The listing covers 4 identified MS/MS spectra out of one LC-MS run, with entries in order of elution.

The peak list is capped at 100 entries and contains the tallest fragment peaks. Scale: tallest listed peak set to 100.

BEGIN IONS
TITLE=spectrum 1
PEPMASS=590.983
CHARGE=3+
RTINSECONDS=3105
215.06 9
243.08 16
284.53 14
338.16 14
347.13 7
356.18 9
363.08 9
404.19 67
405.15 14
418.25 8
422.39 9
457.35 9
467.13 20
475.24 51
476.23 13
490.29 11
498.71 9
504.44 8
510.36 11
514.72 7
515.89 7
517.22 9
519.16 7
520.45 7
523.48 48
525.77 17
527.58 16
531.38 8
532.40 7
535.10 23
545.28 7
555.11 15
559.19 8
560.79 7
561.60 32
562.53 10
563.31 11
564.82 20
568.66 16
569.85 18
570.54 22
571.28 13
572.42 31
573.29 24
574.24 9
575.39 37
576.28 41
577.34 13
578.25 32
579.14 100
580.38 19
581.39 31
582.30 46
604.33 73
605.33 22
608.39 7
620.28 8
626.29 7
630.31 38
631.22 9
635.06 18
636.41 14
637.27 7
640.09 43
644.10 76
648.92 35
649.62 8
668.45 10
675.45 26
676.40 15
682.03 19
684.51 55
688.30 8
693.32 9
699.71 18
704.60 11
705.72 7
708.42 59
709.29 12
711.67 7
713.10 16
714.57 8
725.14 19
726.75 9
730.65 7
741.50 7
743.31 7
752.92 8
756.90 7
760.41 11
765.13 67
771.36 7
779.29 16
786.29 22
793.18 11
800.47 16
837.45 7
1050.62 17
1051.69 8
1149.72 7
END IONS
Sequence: ELLELQREGVEAGTAR
Match confidence: 99%
Not ruled out: nothing close
Protein's organism: Mus musculus
Observed mass: 1769.927 Da
Stretches of unproven order: E1-L2, L5-Q6, R7-E8, T14-R16
Labelled peaks: 215.06 [a2] | 243.08 [b2] | 338.16 [b3-H2O] | 347.13 [y3] | 356.18 [b3] | 404.19 [y4] | 405.15 [y4 isotope] | 475.24 [y5] | 476.23 [y5 isotope] | 523.48 [y10++] | 535.10 [b9++] | 575.39 [b10-H2O++] | 604.33 [y6] | 605.33 [y6 isotope] | 644.10 [y12++] | 648.92 [b11++] | 675.45 [b12-H2O++] | 684.51 [b12++] | 708.42 [y13++] | 713.10 [b13++] | 743.31 [y8-NH3] | 760.41 [y8] | 765.13 [y14++]

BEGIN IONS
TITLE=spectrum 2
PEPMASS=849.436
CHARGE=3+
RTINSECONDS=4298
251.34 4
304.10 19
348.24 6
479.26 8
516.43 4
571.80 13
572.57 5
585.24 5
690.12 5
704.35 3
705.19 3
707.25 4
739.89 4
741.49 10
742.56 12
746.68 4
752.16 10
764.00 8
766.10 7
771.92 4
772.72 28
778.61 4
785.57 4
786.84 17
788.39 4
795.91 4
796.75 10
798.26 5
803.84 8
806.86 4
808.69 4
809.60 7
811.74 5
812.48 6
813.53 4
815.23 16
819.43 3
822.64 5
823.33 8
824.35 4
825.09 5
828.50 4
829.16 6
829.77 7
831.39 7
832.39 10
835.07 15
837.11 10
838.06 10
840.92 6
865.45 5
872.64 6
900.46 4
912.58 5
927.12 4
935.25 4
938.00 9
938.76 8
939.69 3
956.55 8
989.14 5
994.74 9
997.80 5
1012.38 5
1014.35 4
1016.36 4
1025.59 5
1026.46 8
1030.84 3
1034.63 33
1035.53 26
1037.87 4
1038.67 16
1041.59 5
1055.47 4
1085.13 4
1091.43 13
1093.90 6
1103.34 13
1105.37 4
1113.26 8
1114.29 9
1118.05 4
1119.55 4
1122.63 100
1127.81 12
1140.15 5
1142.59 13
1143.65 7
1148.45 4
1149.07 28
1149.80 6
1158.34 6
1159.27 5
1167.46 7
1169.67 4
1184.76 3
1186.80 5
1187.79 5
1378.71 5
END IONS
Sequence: HLDIPKMLDAEDIVNTPKPDER
Match confidence: 99%
Not ruled out: nothing close
Protein's organism: Mus musculus
Observed mass: 2545.286 Da
Stretches of unproven order: P5-K6, M7-D9, A10-D12, N15-T16, P17-D20, E21-R22
Labelled peaks: 304.10 [y2] | 479.26 [b4] | 704.35 [b6] | 741.49 [y6] | 742.56 [y13++] | 786.84 [b14-H2O++] | 795.91 [b14++] | 803.84 [y21+++] | 956.55 [y8] | 1034.63 [y18++] | 1055.47 [y9] | 1091.43 [y19++] | 1113.26 [b20-H2O++] | 1149.07 [y20++] | 1378.71 [b12]

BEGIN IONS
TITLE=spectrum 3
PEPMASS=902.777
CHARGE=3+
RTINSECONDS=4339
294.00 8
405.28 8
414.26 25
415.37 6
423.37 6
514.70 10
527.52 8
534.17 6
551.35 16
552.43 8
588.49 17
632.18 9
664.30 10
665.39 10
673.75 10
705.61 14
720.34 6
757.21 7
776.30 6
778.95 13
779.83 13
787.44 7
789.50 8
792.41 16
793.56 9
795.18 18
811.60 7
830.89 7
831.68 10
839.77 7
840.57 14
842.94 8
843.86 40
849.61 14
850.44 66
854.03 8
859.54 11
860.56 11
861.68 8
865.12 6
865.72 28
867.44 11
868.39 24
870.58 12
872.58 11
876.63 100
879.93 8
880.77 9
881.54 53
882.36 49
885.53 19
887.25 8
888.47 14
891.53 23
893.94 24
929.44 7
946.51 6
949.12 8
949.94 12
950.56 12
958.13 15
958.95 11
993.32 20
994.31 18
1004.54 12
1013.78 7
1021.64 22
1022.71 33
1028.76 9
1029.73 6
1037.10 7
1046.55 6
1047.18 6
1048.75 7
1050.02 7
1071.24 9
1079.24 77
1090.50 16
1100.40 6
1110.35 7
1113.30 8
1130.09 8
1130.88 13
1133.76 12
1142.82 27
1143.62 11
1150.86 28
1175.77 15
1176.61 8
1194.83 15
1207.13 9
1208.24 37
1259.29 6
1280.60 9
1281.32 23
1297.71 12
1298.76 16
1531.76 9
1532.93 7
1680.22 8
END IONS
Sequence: KRIEGGSSNVFSM(ox)FEQTQIQEFK
Match confidence: 99%
Not ruled out: nothing close
Observed mass: 2705.309 Da
Stretches of unproven order: R2-E4, G5-S8, Q16-T17, F22-K23
Labelled peaks: 405.28 [y3-H2O] | 423.37 [y3] | 527.52 [b4] | 551.35 [y4] | 588.49 [b11++] | 632.18 [b12++] | 664.30 [y5] | 705.61 [b13++] | 778.95 [b14++] | 792.41 [y6] | 793.56 [y6 isotope] | 843.86 [b15++] | 860.56 [y22+++] | 876.63 [y7-NH3] | 880.77 [y14-H2O++] | 929.44 [b9] | 946.51 [y15++] | 949.12 [b17-H2O++] | 958.13 [b17++] | 1021.64 [y8] | 1028.76 [b10] | 1029.73 [b10 isotope] | 1133.76 [b20-H2O++ or y9-NH3] | 1142.82 [b20++] | 1150.86 [y9] | 1175.77 [b11] | 1176.61 [b11 isotope] | 1207.13 [b21++] | 1297.71 [y10] | 1531.76 [y12] | 1532.93 [y12 isotope]

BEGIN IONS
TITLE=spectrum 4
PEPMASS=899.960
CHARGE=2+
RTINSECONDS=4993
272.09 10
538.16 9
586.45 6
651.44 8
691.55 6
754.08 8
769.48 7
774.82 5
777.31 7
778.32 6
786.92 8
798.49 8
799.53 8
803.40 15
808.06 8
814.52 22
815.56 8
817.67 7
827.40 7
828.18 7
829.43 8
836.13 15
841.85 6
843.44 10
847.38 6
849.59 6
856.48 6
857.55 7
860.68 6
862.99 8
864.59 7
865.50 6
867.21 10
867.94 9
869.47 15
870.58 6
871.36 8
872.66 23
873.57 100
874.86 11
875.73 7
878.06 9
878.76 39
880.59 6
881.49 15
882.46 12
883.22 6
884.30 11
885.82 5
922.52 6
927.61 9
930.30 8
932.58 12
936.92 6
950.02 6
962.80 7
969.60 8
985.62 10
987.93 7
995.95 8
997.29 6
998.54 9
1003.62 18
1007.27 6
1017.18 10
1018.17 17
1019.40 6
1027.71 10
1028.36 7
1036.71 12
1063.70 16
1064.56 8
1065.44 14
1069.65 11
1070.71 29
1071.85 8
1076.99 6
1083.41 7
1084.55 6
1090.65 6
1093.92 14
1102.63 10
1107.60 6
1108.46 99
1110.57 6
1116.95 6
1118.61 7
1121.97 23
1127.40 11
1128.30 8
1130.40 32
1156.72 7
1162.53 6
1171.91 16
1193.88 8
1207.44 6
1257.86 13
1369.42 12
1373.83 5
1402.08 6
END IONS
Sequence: IIQAGC(cam)SAAIYLSERF
Match confidence: 90%
Not ruled out: nothing close
Protein's organism: Mus musculus
Observed mass: 1797.905 Da
Stretches of unproven order: I2-A4, G5-C6, S13-F16
Labelled peaks: 538.16 [y4] | 651.44 [y5] | 814.52 [y6] | 815.56 [y6 isotope] | 843.44 [y15++] | 872.66 [b9] | 927.61 [y7] | 985.62 [b10] | 998.54 [y8] | 1069.65 [y9] | 1156.72 [y10] | 1373.83 [y12]

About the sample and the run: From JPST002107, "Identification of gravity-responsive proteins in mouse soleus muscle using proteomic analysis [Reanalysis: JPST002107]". Species sampled: Mus musculus. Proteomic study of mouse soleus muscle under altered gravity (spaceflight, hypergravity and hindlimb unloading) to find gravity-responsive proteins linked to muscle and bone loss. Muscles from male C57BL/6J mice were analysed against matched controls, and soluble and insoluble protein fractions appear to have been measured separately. Protein cleavage by trypsin. The instrument was LTQ Orbitrap Elite, and the fragmentation method was CID. Fragment masses are of low resolution, good to about 0.5 m/z.